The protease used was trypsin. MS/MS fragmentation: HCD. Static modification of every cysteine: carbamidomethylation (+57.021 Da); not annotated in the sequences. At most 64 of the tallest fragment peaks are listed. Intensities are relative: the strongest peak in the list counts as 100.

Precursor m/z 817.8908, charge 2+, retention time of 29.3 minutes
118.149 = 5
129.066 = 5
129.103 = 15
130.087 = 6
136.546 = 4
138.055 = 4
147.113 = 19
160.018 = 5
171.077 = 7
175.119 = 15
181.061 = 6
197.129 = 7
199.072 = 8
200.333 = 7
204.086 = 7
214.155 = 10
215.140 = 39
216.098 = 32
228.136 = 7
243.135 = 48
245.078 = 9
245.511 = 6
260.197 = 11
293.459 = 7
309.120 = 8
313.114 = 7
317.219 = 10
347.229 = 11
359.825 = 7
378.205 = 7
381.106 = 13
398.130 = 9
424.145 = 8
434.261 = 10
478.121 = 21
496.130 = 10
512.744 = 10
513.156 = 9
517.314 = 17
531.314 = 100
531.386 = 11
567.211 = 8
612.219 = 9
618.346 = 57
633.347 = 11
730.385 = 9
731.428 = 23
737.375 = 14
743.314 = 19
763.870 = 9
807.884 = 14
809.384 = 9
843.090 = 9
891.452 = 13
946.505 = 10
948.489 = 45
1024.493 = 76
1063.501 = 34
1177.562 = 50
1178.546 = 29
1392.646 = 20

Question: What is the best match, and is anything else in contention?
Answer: LESQNDGCLSPSSLK
Match confidence: 99%

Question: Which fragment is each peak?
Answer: 531.314 y5 | 618.346 y6 | 1177.562 y11 | 243.135 b2 | 948.489 y9 | 215.140 a2 | 1063.501 y10 | 216.098 SQ internal | 731.428 y7 | 1392.646 y13 | 147.113 y1 | 129.103 y1-H2O | 891.452 y8 | 347.229 y3 | 260.197 y2 | 434.261 y4 | 809.384 precursor-NH3²⁺ | 130.087 y1-NH3

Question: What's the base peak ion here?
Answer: Ion: y5. m/z: 531.314. Corresponds to the last 5 residues (PSSLK), charge 1+.

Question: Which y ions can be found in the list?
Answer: y1, y2, y3, y4, y5, y6, y7, y8, y9, y10, y11 and y13.